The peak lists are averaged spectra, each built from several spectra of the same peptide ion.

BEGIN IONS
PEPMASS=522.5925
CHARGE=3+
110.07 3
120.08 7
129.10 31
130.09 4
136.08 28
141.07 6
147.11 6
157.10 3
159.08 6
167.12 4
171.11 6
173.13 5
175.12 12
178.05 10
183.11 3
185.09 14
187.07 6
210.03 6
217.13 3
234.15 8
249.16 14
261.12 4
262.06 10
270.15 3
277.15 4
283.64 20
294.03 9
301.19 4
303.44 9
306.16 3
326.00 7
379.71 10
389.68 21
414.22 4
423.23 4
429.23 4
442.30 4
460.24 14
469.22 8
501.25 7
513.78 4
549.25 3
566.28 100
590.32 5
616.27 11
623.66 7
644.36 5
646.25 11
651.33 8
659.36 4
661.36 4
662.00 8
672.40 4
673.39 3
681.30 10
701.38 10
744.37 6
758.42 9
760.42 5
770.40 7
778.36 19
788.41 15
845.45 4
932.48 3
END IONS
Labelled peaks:
mz,ion
175.12,y1
306.16,y2
469.22,y3
566.28,y4
283.64,y4^2+
681.30,y5
778.36,y6
389.68,y6^2+
442.30,b4
644.36,b6
701.38,b7
788.41,b8
549.25,y4-NH3
770.40,b8-H2O
673.39,a7
760.42,a8
157.10,int(SP-CO)
185.09,int(SP)
261.12,int(PY)
136.08,imm Y
Candidate: KLSISDGSPDPYMR
Match confidence: 99%
Monoisotopic mass: 1564.7555 Da
Intensity explained: 49%
Cleavages seen: 9 of 13
Order not fixed by the main ion series: K1-I4, S5-D6

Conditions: Species: Escherichia coli. Fragmentation was done with HCD.